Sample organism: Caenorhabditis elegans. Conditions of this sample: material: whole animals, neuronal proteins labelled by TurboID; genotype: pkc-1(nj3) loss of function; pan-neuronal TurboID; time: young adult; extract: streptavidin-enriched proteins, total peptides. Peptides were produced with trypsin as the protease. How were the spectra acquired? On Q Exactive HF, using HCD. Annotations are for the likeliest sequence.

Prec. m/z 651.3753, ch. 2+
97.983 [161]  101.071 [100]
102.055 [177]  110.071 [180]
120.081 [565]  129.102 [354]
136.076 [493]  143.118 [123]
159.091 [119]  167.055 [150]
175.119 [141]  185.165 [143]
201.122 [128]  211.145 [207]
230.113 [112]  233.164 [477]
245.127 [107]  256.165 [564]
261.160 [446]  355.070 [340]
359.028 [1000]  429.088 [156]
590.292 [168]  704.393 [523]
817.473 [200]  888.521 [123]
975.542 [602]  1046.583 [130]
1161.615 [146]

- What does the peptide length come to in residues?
  It contains 13 residues.

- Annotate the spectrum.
  - y1, 175.119
- y6, 704.393
- y7, 817.473
- y8, 888.521
- y9, 975.542
- y10, 1046.583
- b3, 256.165
- y2-NH3, 245.127
- int(ASA), 230.113
- imm. E, 102.055

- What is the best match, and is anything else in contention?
  AALASAITLVESR
Chance of being right: 0.99

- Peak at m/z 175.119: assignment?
  m/z 175.119: y1, the last residue (R), charge 1+.

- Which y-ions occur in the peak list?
  y1, y6, y7, y8, y9 and y10.

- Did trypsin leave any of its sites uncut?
  No missed sites.

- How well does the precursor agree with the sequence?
  m/z calculated: 651.3748. Resulting error: +0.8 ppm.